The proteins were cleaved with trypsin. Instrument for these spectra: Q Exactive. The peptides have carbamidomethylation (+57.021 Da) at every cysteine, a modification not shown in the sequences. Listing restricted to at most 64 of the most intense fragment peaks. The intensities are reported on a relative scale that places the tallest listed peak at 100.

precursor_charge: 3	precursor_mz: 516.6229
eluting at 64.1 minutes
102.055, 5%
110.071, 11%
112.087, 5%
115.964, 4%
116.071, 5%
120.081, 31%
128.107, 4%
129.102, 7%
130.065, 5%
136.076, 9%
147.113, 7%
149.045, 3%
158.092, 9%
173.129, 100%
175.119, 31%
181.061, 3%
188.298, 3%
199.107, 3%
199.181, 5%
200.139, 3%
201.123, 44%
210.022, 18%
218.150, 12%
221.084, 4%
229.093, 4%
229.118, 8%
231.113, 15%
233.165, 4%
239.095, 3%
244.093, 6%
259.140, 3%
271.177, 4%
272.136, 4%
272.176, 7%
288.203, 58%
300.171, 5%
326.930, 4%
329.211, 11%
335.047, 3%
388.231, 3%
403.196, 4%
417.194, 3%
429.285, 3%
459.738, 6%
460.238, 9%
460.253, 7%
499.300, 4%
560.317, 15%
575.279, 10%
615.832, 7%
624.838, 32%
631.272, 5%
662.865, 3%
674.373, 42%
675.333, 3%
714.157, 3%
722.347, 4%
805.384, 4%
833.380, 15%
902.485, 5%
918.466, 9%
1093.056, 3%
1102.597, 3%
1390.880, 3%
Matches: {"SLVESLFDRIVNR": "99%"}
Chemical formula: C68H114N20O21 | Calculated mass: 1546.8467 Da | Precursor mass error: +0.1 ppm | Cleavages seen: 6 of 12 | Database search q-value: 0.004 | Observed mass: 1546.847 Da
Fragment ions: [(102.055, "Imm-E"), (112.087, "Imm-R-NH3"), (120.081, "Imm-F"), (158.092, "y1-NH3"), (173.129, "a2"), (175.119, "y1"), (201.123, "b2"), (229.118, "VE internal"), (272.136, "y2-NH3"), (329.211, "y5²⁺"), (388.231, "y3"), (560.317, "y9²⁺"), (615.832, "y10-H2O²⁺"), (624.838, "y10²⁺"), (674.373, "y11²⁺"), (902.485, "y7-NH3"), (1102.597, "y9-NH3")]